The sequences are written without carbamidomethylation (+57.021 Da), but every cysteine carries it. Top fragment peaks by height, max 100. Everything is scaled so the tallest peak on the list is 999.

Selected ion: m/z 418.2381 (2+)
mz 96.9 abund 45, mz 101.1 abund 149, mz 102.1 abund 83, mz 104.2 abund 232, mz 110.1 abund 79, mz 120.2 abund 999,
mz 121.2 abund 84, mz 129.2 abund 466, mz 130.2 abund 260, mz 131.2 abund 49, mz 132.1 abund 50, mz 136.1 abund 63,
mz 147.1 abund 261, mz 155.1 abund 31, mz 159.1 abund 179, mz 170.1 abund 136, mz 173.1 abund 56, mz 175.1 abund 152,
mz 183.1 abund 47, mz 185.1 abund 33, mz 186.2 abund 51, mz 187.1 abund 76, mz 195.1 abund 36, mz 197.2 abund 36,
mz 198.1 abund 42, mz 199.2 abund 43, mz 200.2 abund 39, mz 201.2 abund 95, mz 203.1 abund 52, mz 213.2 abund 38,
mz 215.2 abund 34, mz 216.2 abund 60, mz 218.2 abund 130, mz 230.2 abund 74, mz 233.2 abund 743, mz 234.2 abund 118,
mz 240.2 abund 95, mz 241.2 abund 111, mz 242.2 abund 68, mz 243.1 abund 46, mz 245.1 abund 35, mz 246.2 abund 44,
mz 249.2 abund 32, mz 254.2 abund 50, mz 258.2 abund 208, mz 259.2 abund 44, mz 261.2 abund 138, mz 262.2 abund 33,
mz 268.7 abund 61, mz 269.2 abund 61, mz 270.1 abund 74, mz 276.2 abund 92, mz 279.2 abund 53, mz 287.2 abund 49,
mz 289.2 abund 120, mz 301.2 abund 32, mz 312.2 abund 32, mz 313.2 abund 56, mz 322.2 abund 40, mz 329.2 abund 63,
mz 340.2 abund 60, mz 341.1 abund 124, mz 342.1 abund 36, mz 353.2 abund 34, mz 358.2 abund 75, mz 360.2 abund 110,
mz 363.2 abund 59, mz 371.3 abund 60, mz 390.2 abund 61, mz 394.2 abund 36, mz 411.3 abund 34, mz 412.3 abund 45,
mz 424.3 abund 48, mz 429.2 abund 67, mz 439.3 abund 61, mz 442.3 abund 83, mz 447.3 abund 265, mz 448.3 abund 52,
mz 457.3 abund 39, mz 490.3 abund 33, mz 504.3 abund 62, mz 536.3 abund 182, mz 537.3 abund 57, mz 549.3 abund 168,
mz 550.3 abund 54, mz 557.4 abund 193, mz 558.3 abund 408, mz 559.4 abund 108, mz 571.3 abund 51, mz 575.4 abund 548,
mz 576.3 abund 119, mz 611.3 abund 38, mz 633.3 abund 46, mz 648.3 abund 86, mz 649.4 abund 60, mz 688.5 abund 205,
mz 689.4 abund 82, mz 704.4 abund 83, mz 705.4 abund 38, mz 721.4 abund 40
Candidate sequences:
1. FLQSAAAK: firm, 99%
Calculated monoisotopic mass: 834.4600 Da | Precursor mass error: +2.0 ppm | Cleavages seen: 7 of 7 | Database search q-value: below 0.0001 | Protein match: Aconitate hydratase (Nmar_1482, A9A4S4) | Taxon: Nitrosopumilus maritimus | Neutral mass: 834.462 Da
Fragment assignments: 147.1 = y1 | 218.2 = y2 | 289.2 = y3 | 360.2 = y4 | 447.3 = y5 | 575.4 = y6 | 688.5 = y7 | 261.2 = b2 | 129.2 = y1-18 | 201.2 = y2-17 | 557.4 = y6-18 | 558.3 = y6-17 | 371.3 = b3-18 | 233.2 = a2 | 559.4 = y6-17 M+1 | 576.3 = y6 M+1

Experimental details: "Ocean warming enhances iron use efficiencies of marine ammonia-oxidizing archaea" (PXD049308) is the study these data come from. Species of origin: Nitrosopumilus maritimus SCM1. Experimental condition: strain: SCM1; material: whole cells; medium: trace metal clean medium with 1 mM ammonia. Cleaved with trypsin. Data were collected on Orbitrap Fusion. Fragment tolerance: 0.5 m/z.